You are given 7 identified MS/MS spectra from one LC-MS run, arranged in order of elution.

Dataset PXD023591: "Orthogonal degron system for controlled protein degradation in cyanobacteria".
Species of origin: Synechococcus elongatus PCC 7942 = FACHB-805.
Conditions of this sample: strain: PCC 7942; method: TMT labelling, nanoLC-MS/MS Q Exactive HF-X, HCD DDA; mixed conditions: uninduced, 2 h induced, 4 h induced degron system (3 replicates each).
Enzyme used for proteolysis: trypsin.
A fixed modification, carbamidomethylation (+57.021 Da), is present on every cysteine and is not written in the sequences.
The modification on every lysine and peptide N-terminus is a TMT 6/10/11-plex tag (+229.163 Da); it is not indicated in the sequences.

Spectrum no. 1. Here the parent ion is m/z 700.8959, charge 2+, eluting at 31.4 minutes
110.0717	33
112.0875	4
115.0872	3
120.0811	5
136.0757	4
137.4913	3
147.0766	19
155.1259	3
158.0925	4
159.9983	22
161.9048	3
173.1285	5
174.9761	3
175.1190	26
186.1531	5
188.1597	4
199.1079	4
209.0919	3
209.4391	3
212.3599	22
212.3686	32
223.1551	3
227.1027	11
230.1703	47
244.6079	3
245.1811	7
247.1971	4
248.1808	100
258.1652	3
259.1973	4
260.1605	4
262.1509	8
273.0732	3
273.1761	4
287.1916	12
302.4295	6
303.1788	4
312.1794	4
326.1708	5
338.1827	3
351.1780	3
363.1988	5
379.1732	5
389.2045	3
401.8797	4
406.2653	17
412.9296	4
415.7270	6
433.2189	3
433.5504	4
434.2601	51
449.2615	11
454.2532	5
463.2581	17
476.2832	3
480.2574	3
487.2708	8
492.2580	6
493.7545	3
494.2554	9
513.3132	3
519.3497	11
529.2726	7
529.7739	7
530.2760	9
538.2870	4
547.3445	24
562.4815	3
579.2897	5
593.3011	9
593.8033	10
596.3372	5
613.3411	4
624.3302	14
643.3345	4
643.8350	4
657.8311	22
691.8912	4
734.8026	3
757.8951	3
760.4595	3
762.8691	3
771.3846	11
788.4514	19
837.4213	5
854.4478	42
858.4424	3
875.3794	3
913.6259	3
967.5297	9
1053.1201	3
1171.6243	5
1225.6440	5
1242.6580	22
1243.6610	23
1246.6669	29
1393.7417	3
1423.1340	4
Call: GFIPGSHISTR
Probability: 98%
Matched peaks:
  175.1190 y1
  363.1988 y3
  476.2832 y4
  613.3411 y5
  854.4478 y8
  967.5297 y9
  287.1916 b1
  434.2601 b2
  547.3445 b3
  788.4514 b6
  463.2581 b7²⁺
  158.0925 y1-NH3
  837.4213 y8-NH3
  454.2532 b7-H2O²⁺
  259.1973 a1
  406.2653 a2
  519.3497 a3
  760.4595 a6
  691.8912 precursor-H2O²⁺
  338.1827 SHI internal
  379.1732 PGSH internal
  492.2580 PGSHI internal
  579.2897 PGSHIS internal
  110.0717 imm(H)
  112.0875 imm(R-NH3)
  120.0811 imm(F)
  230.1703 intact tag

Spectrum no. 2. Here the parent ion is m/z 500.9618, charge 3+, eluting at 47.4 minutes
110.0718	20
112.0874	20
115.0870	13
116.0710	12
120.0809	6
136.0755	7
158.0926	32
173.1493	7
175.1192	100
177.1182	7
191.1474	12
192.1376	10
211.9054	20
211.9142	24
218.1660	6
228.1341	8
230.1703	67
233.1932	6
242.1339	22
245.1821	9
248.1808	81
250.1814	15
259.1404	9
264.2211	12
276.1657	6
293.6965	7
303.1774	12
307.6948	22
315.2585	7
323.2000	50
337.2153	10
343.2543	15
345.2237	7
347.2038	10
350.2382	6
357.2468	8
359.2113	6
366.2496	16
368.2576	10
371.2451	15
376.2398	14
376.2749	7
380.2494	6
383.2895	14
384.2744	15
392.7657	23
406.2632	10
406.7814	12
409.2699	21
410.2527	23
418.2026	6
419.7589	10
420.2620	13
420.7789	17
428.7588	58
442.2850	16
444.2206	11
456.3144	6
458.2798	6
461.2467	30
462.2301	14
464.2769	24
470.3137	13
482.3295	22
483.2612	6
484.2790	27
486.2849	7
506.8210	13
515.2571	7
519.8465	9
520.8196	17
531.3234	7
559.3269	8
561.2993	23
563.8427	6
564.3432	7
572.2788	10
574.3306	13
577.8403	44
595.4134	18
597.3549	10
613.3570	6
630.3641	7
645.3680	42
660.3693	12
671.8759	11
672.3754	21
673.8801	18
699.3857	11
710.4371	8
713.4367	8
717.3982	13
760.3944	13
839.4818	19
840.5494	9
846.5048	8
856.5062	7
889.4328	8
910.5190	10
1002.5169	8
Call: LRIEDALNATR
Probability: 99%
Matched peaks:
  175.1192 y1
  276.1657 y2
  347.2038 y3
  461.2467 y4
  574.3306 y5
  645.3680 y6
  760.3944 y7
  889.4328 y8
  1002.5169 y9
  343.2543 b1
  250.1814 b2²⁺
  371.2451 b4²⁺
  856.5062 b5
  428.7588 b5²⁺
  464.2769 b6²⁺
  520.8196 b7²⁺
  577.8403 b8²⁺
  613.3570 b9²⁺
  158.0926 y1-NH3
  259.1404 y2-NH3
  444.2206 y4-NH3
  482.3295 b2-NH3
  595.4134 b3-NH3
  839.4818 b5-NH3
  910.5190 b6-NH3
  315.2585 a1
  112.0874 imm(R-NH3)
  230.1703 intact tag

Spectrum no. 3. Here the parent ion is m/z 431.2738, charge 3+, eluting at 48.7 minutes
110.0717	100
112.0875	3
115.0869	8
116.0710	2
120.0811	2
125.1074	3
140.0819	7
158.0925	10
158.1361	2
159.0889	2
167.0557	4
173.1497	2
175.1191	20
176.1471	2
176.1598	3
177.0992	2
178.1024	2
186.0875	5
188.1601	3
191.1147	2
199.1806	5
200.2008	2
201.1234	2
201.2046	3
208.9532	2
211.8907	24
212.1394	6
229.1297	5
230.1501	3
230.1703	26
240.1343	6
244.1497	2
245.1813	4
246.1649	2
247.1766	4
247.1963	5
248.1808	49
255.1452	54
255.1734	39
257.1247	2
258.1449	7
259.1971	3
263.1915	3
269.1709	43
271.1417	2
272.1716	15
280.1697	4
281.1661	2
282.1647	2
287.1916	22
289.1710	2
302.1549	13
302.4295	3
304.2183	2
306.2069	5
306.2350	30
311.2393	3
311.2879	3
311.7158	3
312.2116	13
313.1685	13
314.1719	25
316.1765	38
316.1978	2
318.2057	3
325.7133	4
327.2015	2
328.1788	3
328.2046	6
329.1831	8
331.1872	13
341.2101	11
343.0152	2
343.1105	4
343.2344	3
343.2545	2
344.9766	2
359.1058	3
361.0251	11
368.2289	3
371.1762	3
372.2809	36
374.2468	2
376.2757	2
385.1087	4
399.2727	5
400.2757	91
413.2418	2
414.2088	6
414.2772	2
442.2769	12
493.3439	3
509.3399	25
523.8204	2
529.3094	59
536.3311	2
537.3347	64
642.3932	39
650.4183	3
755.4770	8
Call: GLHLLSGLPR
Probability: 99%
Matched peaks:
  175.1191 y1
  272.1716 y2
  442.2769 y4
  529.3094 y5
  642.3932 y6
  755.4770 y7
  287.1916 b1
  400.2757 b2
  537.3347 b3
  269.1709 b3²⁺
  650.4183 b4
  325.7133 b4²⁺
  158.0925 y1-NH3
  255.1452 y2-NH3
  368.2289 y3-NH3
  259.1971 a1
  372.2809 a2
  509.3399 a3
  201.1234 LS internal
  240.1343 LSG-H2O internal
  258.1449 LSG internal
  110.0717 imm(H)
  112.0875 imm(R-NH3)
  230.1703 intact tag

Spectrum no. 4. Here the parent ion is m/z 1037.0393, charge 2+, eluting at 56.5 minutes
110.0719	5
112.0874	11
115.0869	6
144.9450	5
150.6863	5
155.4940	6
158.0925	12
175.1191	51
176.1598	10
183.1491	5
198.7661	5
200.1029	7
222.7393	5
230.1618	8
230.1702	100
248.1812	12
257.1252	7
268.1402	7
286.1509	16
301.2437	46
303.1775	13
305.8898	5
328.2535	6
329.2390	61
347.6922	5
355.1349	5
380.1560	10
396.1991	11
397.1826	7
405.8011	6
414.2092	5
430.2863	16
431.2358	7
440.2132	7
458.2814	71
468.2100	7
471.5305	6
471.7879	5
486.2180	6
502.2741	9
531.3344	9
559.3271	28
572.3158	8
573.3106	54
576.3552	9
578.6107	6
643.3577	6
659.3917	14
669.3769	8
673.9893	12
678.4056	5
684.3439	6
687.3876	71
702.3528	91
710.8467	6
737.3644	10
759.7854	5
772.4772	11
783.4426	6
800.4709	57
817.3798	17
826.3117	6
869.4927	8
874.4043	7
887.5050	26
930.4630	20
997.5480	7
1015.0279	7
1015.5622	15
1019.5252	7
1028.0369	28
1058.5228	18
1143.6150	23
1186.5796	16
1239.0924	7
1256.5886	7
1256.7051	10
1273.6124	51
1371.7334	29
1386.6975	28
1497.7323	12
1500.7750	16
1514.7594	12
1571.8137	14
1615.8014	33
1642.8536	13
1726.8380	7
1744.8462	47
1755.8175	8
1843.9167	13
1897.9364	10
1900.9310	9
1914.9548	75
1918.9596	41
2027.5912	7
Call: VETQLSQQLDEAAQQR
Probability: 99%
Matched peaks:
  175.1191 y1
  303.1775 y2
  431.2358 y3
  502.2741 y4
  573.3106 y5
  702.3528 y6
  817.3798 y7
  930.4630 y8
  1058.5228 y9
  1186.5796 y10
  1273.6124 y11
  1386.6975 y12
  1514.7594 y13
  1615.8014 y14
  1744.8462 y15
  329.2390 b1
  458.2814 b2
  559.3271 b3
  687.3876 b4
  800.4709 b5
  887.5050 b6
  1015.5622 b7
  1143.6150 b8
  1256.7051 b9
  1371.7334 b10
  1500.7750 b11
  1571.8137 b12
  1642.8536 b13
  158.0925 y1-NH3
  286.1509 y2-NH3
  414.2092 y3-NH3
  684.3439 y6-H2O
  1256.5886 y11-NH3
  1497.7323 y13-NH3
  1726.8380 y15-H2O
  669.3769 b4-H2O
  783.4426 b5-NH3
  869.4927 b6-H2O
  997.5480 b7-H2O
  301.2437 a1
  430.2863 a2
  531.3344 a3
  659.3917 a4
  772.4772 a5
  1028.0369 precursor-H2O²⁺
  200.1029 AQ internal
  257.1252 QQ internal
  486.2180 QLDE internal
  112.0874 imm(R-NH3)
  230.1702 intact tag

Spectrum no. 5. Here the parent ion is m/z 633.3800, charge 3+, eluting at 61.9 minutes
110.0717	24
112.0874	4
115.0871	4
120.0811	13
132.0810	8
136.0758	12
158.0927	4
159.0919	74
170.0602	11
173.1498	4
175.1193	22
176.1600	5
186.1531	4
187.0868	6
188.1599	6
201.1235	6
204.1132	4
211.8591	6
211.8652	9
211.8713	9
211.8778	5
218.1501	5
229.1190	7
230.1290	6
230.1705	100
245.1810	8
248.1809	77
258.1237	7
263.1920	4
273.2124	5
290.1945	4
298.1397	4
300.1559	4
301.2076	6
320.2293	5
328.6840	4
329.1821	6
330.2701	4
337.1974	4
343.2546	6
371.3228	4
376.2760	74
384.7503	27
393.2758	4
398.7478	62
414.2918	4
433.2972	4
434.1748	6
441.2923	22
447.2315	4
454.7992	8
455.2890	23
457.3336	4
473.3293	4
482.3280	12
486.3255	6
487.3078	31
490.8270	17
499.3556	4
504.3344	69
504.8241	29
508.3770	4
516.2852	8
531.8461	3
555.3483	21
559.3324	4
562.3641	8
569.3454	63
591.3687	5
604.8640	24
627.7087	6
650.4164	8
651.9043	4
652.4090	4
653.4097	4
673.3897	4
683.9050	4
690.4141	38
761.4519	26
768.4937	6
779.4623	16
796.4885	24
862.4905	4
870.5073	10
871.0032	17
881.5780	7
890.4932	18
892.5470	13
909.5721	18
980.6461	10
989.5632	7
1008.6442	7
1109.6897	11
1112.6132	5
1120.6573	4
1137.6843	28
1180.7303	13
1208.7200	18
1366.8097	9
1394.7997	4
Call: IRPAEIVEAWQK
Probability: 99%
Matched peaks:
  376.2760 y1
  504.3344 y2
  690.4141 y3
  761.4519 y4
  890.4932 y5
  989.5632 y6
  343.2546 b1
  499.3556 b2
  796.4885 b5
  398.7478 b5²⁺
  909.5721 b6
  455.2890 b6²⁺
  1008.6442 b7
  504.8241 b7²⁺
  1137.6843 b8
  569.3454 b8²⁺
  1208.7200 b9
  604.8640 b9²⁺
  1394.7997 b10
  486.3255 y2-H2O
  487.3078 y2-NH3
  673.3897 y3-NH3
  337.1974 y3-NH3²⁺
  482.3280 b2-NH3
  290.1945 b3-NH3²⁺
  650.4164 b4-NH3
  779.4623 b5-NH3
  892.5470 b6-NH3
  1120.6573 b8-NH3
  768.4937 a5
  881.5780 a6
  980.6461 a7
  1109.6897 a8
  1180.7303 a9
  1366.8097 a10
  627.7087 precursor-NH3³⁺
  201.1235 VE-CO internal
  229.1190 VE internal
  230.1290 AW-CO internal
  258.1237 AW internal
  298.1397 PAE internal
  300.1559 VEA internal
  112.0874 imm(R-NH3)
  159.0919 imm(W)
  230.1705 intact tag

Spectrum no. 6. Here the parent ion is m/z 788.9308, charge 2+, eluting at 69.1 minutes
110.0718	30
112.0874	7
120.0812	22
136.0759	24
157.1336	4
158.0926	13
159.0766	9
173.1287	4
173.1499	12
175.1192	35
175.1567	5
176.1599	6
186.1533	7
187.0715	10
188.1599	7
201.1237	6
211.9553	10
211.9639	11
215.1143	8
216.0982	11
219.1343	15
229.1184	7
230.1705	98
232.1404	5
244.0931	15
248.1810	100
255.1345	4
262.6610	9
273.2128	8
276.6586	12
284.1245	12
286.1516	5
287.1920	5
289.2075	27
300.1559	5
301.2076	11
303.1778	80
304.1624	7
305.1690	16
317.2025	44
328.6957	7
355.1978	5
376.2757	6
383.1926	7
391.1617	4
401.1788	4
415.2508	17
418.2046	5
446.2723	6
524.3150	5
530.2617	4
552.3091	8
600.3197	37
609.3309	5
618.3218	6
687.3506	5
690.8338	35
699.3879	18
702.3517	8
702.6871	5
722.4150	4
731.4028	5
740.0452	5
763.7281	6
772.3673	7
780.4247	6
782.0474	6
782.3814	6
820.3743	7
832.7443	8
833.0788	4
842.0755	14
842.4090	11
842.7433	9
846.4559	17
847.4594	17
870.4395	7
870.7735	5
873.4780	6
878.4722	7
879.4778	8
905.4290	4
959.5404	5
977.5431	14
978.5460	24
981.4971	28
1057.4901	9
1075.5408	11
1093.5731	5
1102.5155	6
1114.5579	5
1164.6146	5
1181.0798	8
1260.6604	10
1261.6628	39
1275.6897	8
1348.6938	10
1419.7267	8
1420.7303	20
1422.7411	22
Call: SPADVFITVDAGR
Probability: 99%
Matched peaks:
  175.1192 y1
  232.1404 y2
  303.1778 y3
  418.2046 y4
  618.3218 y6
  731.4028 y7
  878.4722 y8
  977.5431 y9
  1260.6604 y12
  317.2025 b1
  600.3197 b4
  699.3879 b5
  846.4559 b6
  959.5404 b7
  158.0926 y1-NH3
  215.1143 y2-NH3
  286.1516 y3-NH3
  401.1788 y4-NH3
  1075.5408 y10-NH3
  289.2075 a1
  780.4247 precursor-NH3²⁺
  244.0931 DAG internal
  284.1245 PAD internal
  383.1926 PADV internal
  530.2617 PADVF internal
  112.0874 imm(R-NH3)
  120.0812 imm(F)
  230.1705 intact tag
  847.4594 b6 13C
  879.4778 y8 13C

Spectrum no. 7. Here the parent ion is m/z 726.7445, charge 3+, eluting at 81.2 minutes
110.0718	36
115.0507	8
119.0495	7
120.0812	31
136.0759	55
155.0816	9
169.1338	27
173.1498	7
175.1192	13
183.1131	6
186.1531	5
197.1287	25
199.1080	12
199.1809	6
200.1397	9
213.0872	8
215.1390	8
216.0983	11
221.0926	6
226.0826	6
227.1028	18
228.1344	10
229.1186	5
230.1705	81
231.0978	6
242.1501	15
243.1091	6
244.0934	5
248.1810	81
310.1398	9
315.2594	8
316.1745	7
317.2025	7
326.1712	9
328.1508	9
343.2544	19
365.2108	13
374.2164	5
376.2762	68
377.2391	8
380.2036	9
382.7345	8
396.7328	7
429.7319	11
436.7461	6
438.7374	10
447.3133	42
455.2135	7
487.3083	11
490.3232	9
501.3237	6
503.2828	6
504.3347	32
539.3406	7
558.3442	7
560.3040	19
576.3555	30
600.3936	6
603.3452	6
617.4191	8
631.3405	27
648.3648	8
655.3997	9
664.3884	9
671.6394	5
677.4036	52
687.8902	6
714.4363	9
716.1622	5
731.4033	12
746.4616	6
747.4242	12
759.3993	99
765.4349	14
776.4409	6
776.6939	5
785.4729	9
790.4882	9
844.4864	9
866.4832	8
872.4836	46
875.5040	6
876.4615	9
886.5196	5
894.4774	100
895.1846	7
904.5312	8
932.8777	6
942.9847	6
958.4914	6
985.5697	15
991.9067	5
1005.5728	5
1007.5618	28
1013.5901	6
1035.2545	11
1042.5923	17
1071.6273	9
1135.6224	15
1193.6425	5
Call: SWGAQIIGMTNLTEAK
Probability: 90%
Matched peaks:
  376.2762 y1
  447.3133 y2
  576.3555 y3
  677.4036 y4
  790.4882 y5
  904.5312 y6
  1005.5728 y7
  1193.6425 y9
  317.2025 b1
  503.2828 b2
  560.3040 b3
  631.3405 b4
  759.3993 b5
  872.4836 b6
  985.5697 b7
  1042.5923 b8
  558.3442 y3-H2O
  886.5196 y6-H2O
  765.4349 y12-H2O²⁺
  603.3452 a4
  731.4033 a5
  844.4864 a6
  230.1705 intact tag